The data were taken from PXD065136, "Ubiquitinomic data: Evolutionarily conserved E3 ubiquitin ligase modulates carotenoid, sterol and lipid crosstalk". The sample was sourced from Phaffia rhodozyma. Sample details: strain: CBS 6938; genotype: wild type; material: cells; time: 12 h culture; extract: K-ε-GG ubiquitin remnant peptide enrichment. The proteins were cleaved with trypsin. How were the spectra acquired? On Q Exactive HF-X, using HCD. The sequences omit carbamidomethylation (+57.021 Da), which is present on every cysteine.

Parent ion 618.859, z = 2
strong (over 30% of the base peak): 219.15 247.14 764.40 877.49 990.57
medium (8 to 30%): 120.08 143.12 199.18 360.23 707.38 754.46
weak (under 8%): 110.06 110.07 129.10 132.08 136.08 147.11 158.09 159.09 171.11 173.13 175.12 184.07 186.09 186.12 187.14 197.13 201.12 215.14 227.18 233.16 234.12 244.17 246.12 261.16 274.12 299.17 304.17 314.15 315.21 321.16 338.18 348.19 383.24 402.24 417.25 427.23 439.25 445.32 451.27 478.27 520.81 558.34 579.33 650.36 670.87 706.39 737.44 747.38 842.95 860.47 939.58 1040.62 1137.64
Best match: VFLIGGAQIYR
Conf.: 0.99
Alternatives: none
Chemical formula: C59H93N15O14
Calculated monoisotopic mass: 1235.7026 Da
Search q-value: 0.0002
Source protein: Dihydrofolate reductase (A0A0F7SGG4)
Position in protein: 93-103
Matched peaks: 175.12: y1; 338.18: y2; 451.27: y3; 579.33: y4; 650.36: y5; 707.38: y6; 764.40: y7; 877.49: y8; 439.25: y8²⁺; 990.57: y9; 1137.64: y10; 247.14: b2; 360.23: b3; 158.09: y1-NH3; 321.16: y2-NH3; 747.38: y7-NH3; 860.47: y8-NH3; 219.15: a2; 143.12: int. IG-CO; 171.11: int. IG; 186.09: int. GGA; 199.18: int. LI-CO; 227.18: int. LI; 233.16: int. FL-CO; 261.16: int. FL; 299.17: int. IGGA; 314.15: int. GGAQ; 120.08: immonium F; 136.08: immonium Y